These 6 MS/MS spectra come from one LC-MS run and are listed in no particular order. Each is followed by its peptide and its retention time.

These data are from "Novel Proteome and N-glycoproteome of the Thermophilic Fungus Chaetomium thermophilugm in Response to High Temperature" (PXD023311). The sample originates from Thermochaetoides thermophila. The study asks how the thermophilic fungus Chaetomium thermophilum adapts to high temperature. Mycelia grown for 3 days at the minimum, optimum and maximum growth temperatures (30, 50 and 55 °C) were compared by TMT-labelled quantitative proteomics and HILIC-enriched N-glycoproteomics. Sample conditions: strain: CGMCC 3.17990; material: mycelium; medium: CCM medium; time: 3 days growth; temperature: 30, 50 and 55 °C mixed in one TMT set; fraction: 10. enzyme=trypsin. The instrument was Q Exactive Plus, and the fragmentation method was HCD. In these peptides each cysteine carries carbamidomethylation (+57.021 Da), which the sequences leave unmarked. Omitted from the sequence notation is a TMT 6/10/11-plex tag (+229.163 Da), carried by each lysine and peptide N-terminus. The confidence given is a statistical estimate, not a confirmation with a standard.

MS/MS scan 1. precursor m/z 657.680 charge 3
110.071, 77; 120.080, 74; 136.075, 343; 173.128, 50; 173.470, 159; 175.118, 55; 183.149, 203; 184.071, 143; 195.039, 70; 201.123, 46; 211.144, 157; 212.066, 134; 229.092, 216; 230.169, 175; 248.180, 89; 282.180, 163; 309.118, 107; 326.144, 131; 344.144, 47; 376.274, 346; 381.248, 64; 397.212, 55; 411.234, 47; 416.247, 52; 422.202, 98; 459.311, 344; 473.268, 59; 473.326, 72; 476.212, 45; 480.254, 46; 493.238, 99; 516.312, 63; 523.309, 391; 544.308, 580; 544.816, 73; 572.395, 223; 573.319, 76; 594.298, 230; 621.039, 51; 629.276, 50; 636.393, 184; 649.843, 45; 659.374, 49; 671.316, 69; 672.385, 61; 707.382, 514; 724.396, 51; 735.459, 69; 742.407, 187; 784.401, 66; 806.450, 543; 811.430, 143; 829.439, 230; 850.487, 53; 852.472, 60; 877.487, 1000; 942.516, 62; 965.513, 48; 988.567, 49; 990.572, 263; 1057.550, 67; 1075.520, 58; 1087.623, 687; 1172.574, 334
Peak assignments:
376.274 y1
523.309 y2
636.393 y3
416.247 b1
473.268 b2
544.308 b3
742.407 b5
829.439 b6
942.516 b7
1057.550 b8
1172.574 b9
459.311 y2-CH4SO
572.395 y3-CH4SO
735.459 y4-CH4SO
850.487 y5-CH4SO
965.513 y6-CH4SO
724.396 b5-H2O
811.430 b6-H2O
516.312 a3
344.144 LDD internal
629.276 PTSLDD internal
136.075 Imm-Y
230.169 whole tag
Rank 1: WGAPTSLDDYLM[Oxidation]K, 99%
Eluted at 30.7 min

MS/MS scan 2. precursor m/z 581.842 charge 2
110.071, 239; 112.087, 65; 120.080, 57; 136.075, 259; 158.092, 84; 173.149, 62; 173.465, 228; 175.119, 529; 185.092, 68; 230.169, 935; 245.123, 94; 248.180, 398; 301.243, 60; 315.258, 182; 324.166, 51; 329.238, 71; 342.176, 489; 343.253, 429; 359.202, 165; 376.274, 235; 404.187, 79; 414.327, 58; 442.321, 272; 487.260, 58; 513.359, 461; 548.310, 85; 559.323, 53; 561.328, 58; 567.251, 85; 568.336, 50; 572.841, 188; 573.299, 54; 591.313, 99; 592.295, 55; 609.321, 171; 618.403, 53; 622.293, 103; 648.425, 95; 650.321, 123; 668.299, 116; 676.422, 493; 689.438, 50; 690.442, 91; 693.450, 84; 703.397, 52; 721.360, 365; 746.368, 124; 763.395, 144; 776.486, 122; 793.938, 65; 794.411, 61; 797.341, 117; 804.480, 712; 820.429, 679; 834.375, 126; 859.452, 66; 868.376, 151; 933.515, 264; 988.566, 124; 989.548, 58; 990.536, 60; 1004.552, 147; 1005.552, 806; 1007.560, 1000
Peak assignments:
175.119 y1
359.202 y3
487.260 y4
650.321 y5
721.360 y6
820.429 y7
343.253 b1
442.321 b2
513.359 b3
676.422 b4
804.480 b5
988.566 b7
158.092 y1-NH3
245.123 y2-NH3
342.176 y3-NH3
315.258 a1
414.327 a2
648.425 a4
776.486 a5
572.841 precursor-H2O^2+
185.092 PS internal
112.087 Imm-R-NH3
136.075 Imm-Y
230.169 whole tag
Rank 1: LVAYQPSR, 99%
Eluted at 16.3 min

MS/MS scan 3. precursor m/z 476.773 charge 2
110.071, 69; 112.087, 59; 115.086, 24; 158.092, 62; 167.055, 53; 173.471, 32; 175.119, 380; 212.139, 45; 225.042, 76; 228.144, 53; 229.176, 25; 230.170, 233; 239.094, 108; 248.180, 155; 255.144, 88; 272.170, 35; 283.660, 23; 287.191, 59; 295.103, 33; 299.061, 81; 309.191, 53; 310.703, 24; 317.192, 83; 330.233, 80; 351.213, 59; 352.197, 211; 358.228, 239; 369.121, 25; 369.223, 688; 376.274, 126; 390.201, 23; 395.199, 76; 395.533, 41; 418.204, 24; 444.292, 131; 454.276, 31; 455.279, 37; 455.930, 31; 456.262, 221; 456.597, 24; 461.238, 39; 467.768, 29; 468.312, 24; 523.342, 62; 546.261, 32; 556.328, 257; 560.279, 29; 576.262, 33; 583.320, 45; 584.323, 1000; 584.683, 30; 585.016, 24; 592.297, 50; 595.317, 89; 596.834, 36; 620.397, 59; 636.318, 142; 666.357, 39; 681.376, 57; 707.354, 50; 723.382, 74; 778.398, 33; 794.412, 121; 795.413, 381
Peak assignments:
175.119 y1
272.170 y2
369.223 y3
595.317 y5
666.357 y6
287.191 b1
358.228 b2
455.279 b3
584.323 b4
681.376 b5
158.092 y1-NH3
255.144 y2-NH3
351.213 y3-H2O
352.197 y3-NH3
330.233 a2
556.328 a4
467.768 precursor-H2O^2+
112.087 Imm-R-NH3
230.170 whole tag
Rank 1: GAPEPPR, 99%
Further peaks fit a co-eluting peptide: YGADAAR [z=2] - y3 317.192, y6 560.279, b4 636.318, b5 707.354
Eluted at 8.3 min

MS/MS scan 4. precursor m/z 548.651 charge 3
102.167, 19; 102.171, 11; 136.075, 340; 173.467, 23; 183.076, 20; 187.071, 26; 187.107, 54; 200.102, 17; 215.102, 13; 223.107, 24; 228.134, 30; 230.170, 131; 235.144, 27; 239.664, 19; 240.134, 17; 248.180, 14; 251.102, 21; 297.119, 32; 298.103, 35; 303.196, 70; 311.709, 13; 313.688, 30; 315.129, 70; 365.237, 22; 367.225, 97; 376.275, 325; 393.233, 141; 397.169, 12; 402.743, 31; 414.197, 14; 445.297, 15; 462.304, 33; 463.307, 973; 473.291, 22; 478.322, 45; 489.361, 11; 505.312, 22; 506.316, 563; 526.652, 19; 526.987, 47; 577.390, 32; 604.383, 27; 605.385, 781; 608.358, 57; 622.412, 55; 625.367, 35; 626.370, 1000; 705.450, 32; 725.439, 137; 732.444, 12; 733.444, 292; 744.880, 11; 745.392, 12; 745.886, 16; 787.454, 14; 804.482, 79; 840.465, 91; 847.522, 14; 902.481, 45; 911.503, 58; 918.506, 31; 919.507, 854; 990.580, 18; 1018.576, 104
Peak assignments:
376.275 y1
463.307 y2
626.370 y3
313.688 y3^2+
725.439 y4
840.465 y5
911.503 y6
393.233 b1
506.316 b2
605.385 b3
733.444 b4
804.482 b5
919.507 b6
1018.576 b7
445.297 y2-H2O
608.358 y3-H2O
787.454 b5-NH3
902.481 b6-NH3
365.237 a1
478.322 a2
577.390 a3
705.450 a4
990.580 a7
187.071 AD internal
187.107 DV-CO internal
200.102 QA internal
215.102 DV internal
223.107 YS-CO internal
228.134 VQ internal
251.102 YS internal
315.129 QAD internal
414.197 VQAD internal
136.075 Imm-Y
230.170 whole tag
Rank 1: YIVQADVYSK, 99%
Eluted at 22.4 min

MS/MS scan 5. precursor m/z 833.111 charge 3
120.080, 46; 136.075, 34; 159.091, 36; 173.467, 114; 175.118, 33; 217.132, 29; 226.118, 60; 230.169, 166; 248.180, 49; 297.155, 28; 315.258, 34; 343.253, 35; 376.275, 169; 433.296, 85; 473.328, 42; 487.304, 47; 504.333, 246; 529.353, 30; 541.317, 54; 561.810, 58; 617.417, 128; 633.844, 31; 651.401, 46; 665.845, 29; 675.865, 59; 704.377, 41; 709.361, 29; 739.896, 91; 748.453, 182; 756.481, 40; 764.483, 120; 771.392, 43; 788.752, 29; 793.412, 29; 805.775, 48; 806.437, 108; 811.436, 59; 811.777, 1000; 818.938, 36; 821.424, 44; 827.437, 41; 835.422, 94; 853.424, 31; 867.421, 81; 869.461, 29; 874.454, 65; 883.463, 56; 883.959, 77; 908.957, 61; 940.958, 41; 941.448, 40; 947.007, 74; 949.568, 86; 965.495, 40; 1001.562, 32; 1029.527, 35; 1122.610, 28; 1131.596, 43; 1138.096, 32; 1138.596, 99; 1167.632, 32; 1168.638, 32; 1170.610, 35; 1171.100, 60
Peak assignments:
376.275 y1
504.333 y2
617.417 y3
764.483 y4
949.568 y6
1167.632 y8
947.007 y14^2+
343.253 b1
665.845 b9^2+
709.361 b10^2+
867.421 b13^2+
940.958 b14^2+
487.304 y2-NH3
541.317 b3-CH4SO
315.258 a1
811.777 precursor-CH4SO^3+
827.437 precursor-NH3^3+
120.080 Imm-F
230.169 whole tag
1168.638 y8 isotope
Rank 1: LM[Oxidation]DRPELTESMGQFLQK, 99%
Eluted at 27.3 min

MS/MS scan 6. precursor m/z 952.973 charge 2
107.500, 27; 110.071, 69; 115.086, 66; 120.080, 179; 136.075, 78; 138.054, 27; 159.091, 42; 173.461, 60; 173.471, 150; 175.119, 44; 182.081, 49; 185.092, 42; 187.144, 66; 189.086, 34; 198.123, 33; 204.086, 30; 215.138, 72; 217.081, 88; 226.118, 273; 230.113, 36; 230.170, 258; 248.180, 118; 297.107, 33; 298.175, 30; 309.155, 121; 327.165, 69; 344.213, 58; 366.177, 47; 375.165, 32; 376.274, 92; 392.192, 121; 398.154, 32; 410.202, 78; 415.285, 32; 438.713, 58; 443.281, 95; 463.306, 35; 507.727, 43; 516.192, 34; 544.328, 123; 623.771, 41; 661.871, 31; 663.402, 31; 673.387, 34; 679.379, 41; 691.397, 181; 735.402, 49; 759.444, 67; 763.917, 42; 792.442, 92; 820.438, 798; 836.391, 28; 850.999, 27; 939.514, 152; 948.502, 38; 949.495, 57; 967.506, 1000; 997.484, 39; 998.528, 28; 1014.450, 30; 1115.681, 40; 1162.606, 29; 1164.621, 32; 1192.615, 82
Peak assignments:
182.081 y1
297.107 y2
398.154 y3
344.213 b1
443.281 b2
544.328 b3
691.397 b4
820.438 b5
967.506 b6
1192.615 b8
673.387 b4-H2O
949.495 b6-H2O
415.285 a2
663.402 a4
792.442 a5
939.514 a6
1164.621 a8
187.144 TI-CO internal
189.086 TD-CO internal
198.123 PQ-CO internal
215.138 TI internal
217.081 TD internal
226.118 PQ internal
230.113 QT internal
309.155 PQT-H2O internal
327.165 PQT internal
120.080 Imm-F
136.075 Imm-Y
230.170 whole tag
Rank 1: NVTFEFPQTTITDY, 99%
Eluted at 33.5 min